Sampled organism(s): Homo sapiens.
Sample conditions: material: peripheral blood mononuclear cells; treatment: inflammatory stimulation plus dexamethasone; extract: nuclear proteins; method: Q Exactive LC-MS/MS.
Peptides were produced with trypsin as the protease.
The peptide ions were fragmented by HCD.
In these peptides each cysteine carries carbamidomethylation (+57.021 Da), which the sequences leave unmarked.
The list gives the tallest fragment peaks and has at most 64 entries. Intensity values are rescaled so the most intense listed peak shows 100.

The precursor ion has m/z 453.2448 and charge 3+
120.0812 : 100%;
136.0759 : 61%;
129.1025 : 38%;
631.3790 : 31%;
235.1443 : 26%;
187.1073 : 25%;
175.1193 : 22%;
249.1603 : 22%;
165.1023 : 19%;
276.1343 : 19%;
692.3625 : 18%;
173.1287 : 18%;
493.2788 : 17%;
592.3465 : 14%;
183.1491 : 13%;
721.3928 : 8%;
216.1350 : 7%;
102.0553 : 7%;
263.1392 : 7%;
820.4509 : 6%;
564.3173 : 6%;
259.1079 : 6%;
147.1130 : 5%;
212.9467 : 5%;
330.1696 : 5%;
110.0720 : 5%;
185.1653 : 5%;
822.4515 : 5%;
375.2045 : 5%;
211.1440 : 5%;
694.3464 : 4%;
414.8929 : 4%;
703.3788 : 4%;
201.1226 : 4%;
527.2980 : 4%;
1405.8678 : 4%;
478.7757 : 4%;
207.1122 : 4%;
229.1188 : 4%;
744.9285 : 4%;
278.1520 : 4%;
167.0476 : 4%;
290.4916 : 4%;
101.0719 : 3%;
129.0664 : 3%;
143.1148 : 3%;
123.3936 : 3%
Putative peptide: FQVYVEVSKMK, probability 99%
Chemical formula: C63H100N14O17S
Precursor mass error: +1.0 ppm
Share of listed intensity explained: 62%
Neutral mass: 1356.713 Da
Stretches of unproven order: F1-Q2, S8-K9
Labelled peaks:
y1	147.1130
y2	278.1520
y4	493.2788
y5	592.3465
y6	721.3928
y7	820.4509
b2	276.1343
b3	375.2045
y1-18	129.1025
y6-18	703.3788
b2-17	259.1079
VS internal	187.1073
VE-28 internal	201.1226
SK internal	216.1350
VE internal	229.1188
VY-28 internal	235.1443
VY internal	263.1392
imm(Q)	101.0719
imm(E)	102.0553
imm(F)	120.0812
imm(Y)	136.0759